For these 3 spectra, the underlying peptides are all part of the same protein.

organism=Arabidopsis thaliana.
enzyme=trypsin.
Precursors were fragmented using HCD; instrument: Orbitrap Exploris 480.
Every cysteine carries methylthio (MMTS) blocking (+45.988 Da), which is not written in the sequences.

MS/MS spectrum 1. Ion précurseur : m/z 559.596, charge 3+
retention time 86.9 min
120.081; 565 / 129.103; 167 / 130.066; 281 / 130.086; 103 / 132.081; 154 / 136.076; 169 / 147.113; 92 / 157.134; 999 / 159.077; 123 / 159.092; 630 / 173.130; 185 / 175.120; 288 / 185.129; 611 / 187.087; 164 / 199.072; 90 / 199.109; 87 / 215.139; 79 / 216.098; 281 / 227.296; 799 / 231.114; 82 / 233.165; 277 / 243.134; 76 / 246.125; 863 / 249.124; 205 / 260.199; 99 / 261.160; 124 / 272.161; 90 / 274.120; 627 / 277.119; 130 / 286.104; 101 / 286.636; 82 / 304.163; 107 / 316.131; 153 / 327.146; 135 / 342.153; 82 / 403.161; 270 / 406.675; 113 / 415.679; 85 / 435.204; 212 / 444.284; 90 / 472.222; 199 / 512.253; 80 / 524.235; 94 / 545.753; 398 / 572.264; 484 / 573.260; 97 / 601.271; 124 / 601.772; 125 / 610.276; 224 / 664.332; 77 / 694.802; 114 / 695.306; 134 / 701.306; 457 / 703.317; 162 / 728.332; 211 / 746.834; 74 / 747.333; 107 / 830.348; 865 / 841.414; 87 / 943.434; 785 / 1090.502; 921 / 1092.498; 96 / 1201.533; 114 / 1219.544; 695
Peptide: LASWEFLEEHMER (0.99)
Ions assigned:
mz,ion
157.134,a2
1090.502,y8
830.348,y6
246.125,internal-SW-CO
943.434,y7
1219.544,y9
159.092,imm W
274.120,internal-SW
185.129,b2
120.081,imm F
572.264,y4
701.306,y5
545.753,y8++
175.120,y1
233.165,internal-FL-CO
403.161,internal-SWE
610.276,y9++
435.204,y3
249.124,internal-EF-CO
472.222,y7++
703.317,y10++
316.131,internal-WE
695.306,y10-NH3++ isotope
277.119,internal-EF
601.772,y9-H2O++ isotope
261.160,internal-FL
601.271,y9-H2O++
159.077,internal-AS
1201.533,y9-H2O
694.802,y10-NH3++
406.675,y6-H2O++
304.163,y2
747.333,y11++ isotope
272.161,b3
415.679,y6++
342.153,y5-H2O++
286.636,y4++
215.139,internal-LE-CO
243.134,internal-LE
746.834,y11++

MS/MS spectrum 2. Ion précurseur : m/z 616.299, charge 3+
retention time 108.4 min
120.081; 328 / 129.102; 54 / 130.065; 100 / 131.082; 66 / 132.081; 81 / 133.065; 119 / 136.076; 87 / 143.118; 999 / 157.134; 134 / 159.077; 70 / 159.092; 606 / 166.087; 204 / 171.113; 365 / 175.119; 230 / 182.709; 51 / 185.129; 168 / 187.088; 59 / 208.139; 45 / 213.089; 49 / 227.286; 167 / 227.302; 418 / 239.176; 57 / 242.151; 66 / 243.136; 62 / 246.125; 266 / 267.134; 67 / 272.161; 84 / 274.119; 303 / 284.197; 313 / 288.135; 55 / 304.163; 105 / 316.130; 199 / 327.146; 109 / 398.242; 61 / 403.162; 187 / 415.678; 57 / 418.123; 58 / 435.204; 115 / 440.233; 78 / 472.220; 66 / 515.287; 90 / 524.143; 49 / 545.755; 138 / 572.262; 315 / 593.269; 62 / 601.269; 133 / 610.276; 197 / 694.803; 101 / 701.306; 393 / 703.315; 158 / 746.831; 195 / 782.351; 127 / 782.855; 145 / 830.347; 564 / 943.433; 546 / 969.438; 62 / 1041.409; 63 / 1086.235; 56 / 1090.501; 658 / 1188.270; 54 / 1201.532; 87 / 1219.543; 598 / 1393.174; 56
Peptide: GLLASWEFLEEHMER (0.99)
Ions assigned:
mz,ion
143.118,a2
1090.501,y8
159.092,imm W
1219.543,y9
830.347,y6
943.433,y7
701.306,y5
171.113,b2
120.081,imm F
572.262,y4
284.197,b3
274.119,internal-SW
246.125,internal-SW-CO
175.119,y1
316.130,internal-WE
610.276,y9++
746.831,y11++
403.162,internal-SWE
185.129,internal-LA
703.315,y10++
782.855,y12++ isotope
545.755,y8++
157.134,internal-LA-CO
601.269,y9-H2O++
782.351,y12++
435.204,y3
304.163,y2
694.803,y10-NH3++
1201.532,y9-H2O
272.161,internal-LAS
159.077,internal-AS
472.220,y7++
131.082,internal-AS-CO
243.136,internal-LE
415.678,y6++
288.135,internal-WE-CO

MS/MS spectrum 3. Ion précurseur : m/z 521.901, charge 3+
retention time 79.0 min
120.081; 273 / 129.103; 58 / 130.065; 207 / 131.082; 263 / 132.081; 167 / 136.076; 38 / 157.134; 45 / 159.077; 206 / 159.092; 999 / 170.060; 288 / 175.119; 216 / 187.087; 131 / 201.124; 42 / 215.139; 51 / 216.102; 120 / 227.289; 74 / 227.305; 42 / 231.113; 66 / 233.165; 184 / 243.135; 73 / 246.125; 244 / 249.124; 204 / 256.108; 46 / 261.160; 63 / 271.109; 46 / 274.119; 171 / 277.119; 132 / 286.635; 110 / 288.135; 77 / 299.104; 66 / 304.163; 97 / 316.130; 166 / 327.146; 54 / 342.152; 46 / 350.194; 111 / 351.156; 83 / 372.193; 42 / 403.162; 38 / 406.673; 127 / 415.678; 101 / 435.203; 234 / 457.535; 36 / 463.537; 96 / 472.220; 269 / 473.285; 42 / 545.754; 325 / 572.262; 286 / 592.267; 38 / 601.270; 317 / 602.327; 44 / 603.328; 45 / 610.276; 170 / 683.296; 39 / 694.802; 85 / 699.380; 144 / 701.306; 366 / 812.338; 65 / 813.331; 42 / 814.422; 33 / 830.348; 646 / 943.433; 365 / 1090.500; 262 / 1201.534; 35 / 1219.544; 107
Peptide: ASWEFLEEHMER (0.99)
Ions assigned:
mz,ion
159.092,imm W
830.348,y6
701.306,y5
943.433,y7
545.754,y8++
601.270,y9-H2O++
572.262,y4
120.081,imm F
472.220,y7++
131.082,a2
1090.500,y8
246.125,internal-SW-CO
435.203,y3
175.119,y1
159.077,b2
249.124,internal-EF-CO
233.165,internal-FL-CO
274.119,internal-SW
610.276,y9++
316.130,internal-WE
277.119,internal-EF
406.673,y6-H2O++
286.635,y4++
1219.544,y9
415.678,y6++
304.163,y2
694.802,y10-NH3++
351.156,y5++
288.135,internal-WE-CO
243.135,internal-LE
812.338,y6-H2O
261.160,internal-FL
327.146,b3-H2O
215.139,internal-LE-CO
342.152,y5-H2O++
256.108,internal-SW-H2O
683.296,y5-H2O
403.162,internal-SWE
1201.534,y9-H2O

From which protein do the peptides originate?
Acetyl-CoA carboxylase 1 (ACC1, Q38970).